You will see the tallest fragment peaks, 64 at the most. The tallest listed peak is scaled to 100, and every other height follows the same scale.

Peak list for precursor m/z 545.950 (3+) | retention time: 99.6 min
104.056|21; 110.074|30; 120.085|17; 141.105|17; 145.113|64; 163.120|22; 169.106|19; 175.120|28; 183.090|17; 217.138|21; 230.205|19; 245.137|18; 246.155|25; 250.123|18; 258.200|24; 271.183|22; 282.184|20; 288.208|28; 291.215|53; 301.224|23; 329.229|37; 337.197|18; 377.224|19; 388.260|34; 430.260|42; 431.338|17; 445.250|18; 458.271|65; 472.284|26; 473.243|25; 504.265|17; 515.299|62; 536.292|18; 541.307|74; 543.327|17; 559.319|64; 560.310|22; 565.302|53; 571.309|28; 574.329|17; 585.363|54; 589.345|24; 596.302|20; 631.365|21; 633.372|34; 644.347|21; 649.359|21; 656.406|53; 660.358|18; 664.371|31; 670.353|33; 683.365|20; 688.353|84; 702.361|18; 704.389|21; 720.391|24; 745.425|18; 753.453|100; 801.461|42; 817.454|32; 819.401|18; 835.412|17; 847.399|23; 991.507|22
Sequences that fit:
- (+144.10)-IAETEMPALM(+15.99)TIR (90%)
- (+144.10)-IAETEM(+15.99)PALMTIR (10%)
Cleavages seen: 9 of 12; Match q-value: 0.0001; Protein: Adenosylhomocysteinase (ahcY, A0A2W1K676); Neutral mass: 1634.828 Da; Order taken from the database: I1-A2, P7-A8, M10-T11
Annotated peaks under the best match: 175.120: y1; 288.208: y2; 329.229: b2; 458.271: b3; 472.284: y4-CH4SO; 536.292: y4; 541.307: b4-H2O; 559.319: b4; 631.365: y5-H2O; 649.359: y5; 656.406: y6-CH4SO; 670.353: b5-H2O; 688.353: b5; 817.454: y7; 819.401: b6

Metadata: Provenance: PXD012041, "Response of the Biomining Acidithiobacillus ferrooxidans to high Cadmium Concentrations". The analysed material came from Acidithiobacillus ferrooxidans ATCC 53993. Experimental condition: strain: ATCC 53993; material: cells; itraq mix: control (114), adapted to 100 mM CdSO4 (115), 60 min shock in 75 mM CdSO4 (116). Protease used: trypsin. Instrument | TripleTOF 5600.